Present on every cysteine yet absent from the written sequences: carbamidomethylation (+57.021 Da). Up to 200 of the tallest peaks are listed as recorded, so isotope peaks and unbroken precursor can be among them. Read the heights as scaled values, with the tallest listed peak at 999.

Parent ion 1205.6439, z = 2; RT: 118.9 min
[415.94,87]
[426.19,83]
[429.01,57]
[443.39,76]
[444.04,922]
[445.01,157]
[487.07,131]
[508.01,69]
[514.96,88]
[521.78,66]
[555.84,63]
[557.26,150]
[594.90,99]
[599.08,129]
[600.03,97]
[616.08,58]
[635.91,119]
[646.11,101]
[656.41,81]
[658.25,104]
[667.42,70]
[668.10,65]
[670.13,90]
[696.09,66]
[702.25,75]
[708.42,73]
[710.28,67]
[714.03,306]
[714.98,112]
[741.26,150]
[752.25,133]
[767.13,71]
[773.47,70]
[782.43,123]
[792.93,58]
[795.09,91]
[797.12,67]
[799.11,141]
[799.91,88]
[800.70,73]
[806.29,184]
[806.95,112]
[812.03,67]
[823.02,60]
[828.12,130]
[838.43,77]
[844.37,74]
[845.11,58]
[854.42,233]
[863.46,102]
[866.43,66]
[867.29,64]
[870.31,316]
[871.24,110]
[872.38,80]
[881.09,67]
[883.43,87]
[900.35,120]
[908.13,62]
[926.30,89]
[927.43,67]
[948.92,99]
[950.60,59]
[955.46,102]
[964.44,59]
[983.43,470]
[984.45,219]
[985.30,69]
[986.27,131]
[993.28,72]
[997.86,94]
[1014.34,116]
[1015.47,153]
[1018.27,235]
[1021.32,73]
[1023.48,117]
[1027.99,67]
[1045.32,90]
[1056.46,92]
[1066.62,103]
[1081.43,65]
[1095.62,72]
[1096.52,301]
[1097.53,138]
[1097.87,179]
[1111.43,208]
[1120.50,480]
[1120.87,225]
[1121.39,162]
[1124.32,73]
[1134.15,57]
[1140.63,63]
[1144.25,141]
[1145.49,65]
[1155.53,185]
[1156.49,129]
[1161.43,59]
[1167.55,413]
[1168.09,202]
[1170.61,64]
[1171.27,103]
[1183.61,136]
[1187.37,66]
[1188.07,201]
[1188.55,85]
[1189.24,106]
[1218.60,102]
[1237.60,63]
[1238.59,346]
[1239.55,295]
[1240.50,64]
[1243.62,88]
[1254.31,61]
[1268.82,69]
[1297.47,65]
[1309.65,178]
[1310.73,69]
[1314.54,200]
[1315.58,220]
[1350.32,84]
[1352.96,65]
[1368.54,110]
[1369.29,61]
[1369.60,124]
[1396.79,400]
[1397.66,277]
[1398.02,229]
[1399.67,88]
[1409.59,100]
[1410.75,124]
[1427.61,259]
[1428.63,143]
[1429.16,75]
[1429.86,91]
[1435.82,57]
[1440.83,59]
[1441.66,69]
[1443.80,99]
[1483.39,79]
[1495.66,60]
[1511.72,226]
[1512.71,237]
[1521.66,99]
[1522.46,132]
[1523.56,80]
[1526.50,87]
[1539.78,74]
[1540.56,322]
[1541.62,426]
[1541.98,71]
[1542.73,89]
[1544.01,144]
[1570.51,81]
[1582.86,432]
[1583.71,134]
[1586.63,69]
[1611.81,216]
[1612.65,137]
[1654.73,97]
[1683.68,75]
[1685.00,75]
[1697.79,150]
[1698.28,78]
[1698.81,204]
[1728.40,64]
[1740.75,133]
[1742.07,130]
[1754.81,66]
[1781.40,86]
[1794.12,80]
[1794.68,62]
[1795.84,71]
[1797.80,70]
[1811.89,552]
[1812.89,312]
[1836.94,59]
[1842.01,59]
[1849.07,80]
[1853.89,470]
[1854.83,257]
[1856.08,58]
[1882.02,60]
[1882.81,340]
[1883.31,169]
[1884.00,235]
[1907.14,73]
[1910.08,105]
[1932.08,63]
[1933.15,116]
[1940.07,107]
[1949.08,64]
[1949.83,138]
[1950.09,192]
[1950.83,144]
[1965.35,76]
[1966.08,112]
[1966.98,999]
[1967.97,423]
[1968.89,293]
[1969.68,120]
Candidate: IGPLFANDADSAAALLAELIPEAK [high]
Elemental formula: C109H176N26O35 | Precursor mass error: -2.4 ppm | Explained intensity: 43% | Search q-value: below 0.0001 | Order not shown by the fragments: I1-G2, P3-L4, P21-K24
Peak assignments: 444.04 y4, 557.26 y5, 670.13 y6, 870.31 y8, 983.43 y9, 1096.52 y10, 1167.55 y11, 1238.59 y12, 1309.65 y13, 1396.79 y14, 1511.72 y15, 1582.86 y16, 1697.79 y17, 1811.89 y18, 1882.81 y19, 1015.47 y20(2+), 1120.50 y22(2+), 599.08 b6, 828.12 b8, 1014.34 b10, 1243.62 b13, 1314.54 b14, 1427.61 b15, 1540.56 b16, 1611.81 b17, 1740.75 b18, 1853.89 b19, 1966.98 b20, 696.09 b7-17, 1297.47 b14-17, 1409.59 b15-18, 1836.94 b19-17, 1949.83 b20-17, 986.27 a10, 445.01 y4 13C, 984.45 y9 13C, 1097.53 y10 13C, 1239.55 y12 13C, 1310.73 y13 13C, 1397.66 y14 13C, 1428.63 b15 13C, 1583.71 y16 13C, 1612.65 b17 13C, 1812.89 y18 13C, 1854.83 b19 13C, 1967.97 b20 13C

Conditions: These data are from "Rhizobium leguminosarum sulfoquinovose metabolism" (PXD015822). The sample was obtained from Rhizobium cf. leguminosarum. Experimental condition: material: whole cell lysate; treatment: sulfoquinovose. Proteolytic enzyme: trypsin. Instrument: LTQ Orbitrap Elite (fragmentation by CID). MS2 resolution: low (0.5 m/z tolerance).